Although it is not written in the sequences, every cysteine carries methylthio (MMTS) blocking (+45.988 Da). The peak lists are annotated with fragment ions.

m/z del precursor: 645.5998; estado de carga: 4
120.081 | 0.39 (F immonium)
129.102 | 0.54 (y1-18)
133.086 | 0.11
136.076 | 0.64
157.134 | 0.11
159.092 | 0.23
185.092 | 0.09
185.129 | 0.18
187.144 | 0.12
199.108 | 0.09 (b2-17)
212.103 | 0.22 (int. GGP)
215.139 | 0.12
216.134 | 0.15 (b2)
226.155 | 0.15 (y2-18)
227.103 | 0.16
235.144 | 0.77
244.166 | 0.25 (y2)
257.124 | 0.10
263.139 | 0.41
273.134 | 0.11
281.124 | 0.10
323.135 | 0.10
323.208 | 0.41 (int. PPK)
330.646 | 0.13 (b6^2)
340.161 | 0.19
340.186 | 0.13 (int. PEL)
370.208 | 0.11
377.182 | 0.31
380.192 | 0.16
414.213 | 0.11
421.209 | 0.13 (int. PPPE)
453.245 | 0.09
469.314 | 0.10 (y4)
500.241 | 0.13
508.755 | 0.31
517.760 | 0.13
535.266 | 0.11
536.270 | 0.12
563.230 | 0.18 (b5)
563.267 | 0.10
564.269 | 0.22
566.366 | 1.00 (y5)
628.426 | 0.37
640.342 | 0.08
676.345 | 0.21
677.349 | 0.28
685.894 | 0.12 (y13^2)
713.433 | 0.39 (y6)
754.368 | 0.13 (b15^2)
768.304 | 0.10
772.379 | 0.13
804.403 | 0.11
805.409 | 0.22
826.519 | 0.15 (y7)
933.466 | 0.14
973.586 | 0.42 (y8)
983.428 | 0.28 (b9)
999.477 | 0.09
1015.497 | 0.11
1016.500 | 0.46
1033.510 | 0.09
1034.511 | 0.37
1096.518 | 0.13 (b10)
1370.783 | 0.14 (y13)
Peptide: SKPTCPPPELLGGPSVFIFPPKPK
Match probability: 99%
Theoretical neutral mass: 2578.3692 Da; Neutral mass: 2578.370 Da

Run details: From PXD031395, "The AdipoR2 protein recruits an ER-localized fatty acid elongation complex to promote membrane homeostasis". The study covers Caenorhabditis elegans and Homo sapiens. Anti-HA co-immunoprecipitation proteomics to find interaction partners of the membrane fluidity regulators AdipoR2 (HA-tagged, stably expressed in HEK293 cells, with or without palmitic acid) and its C. elegans homolog PAQR-2 (endogenously HA-tagged). Tagged samples were compared with untagged controls in two independent rounds per organism. Conditions of this sample: strain: HEK293; material: cells; genotype: HA::AdipoR2 stable expression; extract: anti-HA immunoprecipitate; method: Q Exactive HF, HCD. Protease used: trypsin. Fragmentation was carried out by HCD.